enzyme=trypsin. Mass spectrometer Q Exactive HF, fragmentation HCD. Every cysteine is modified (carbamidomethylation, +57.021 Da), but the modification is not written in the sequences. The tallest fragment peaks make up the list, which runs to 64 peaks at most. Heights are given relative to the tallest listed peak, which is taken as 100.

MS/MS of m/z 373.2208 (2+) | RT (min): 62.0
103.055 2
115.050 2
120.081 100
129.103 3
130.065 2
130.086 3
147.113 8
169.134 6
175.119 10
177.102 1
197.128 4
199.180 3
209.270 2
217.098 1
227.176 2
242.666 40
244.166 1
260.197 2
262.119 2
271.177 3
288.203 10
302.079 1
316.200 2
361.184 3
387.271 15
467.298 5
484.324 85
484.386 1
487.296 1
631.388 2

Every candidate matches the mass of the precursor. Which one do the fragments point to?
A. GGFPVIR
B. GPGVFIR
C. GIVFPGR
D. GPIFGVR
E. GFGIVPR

A

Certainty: 99%
Labelled peaks:
b2	115.05
immonium F	120.08
internal PV-CO	169.13
y1	175.12
internal PV	197.13
y4 2+	242.67
b3	262.12
y2-NH3	271.18
y2	288.20
y5 2+	316.20
y3	387.27
y4-NH3	467.30
y4	484.32
y5	631.39